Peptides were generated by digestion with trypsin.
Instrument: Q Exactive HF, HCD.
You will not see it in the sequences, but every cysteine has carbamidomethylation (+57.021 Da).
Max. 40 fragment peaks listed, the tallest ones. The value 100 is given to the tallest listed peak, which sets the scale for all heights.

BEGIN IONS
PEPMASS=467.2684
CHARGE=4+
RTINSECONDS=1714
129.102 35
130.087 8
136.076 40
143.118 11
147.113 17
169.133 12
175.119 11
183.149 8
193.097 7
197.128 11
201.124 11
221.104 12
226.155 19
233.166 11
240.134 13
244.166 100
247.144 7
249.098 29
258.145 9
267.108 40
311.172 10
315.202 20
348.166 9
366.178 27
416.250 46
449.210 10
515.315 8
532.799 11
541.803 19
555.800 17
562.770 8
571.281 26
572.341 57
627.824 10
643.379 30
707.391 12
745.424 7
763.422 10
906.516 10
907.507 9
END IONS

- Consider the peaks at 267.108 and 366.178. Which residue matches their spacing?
  Difference 99.070, in line with valine (V) (residue mass 99.068).

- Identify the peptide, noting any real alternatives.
  EHVTKPVVGYIAGVTAPK, 0.99

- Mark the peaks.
  129.102	y1-H2O
130.087	y1-NH3
136.076	immonium Y
147.113	y1
169.133	int(PV-CO)
197.128	int(PV)
201.124	int(VT)
226.155	y2-H2O
240.134	int(GVT-H2O)
244.166	y2
249.098	b2-H2O
258.145	int(GVT)
267.108	b2
315.202	y3
348.166	b3-H2O
366.178	b3
416.250	y4
449.210	b4-H2O
515.315	y5
555.800	b10++
572.341	y6
643.379	y7

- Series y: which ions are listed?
  y1, y2, y3, y4, y5, y6 and y7.

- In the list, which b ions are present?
  b2, b3 and b10.

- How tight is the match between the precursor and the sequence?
  By calculation the m/z is 467.2675, which means an error of +1.8 ppm.

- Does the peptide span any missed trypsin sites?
  No site was missed.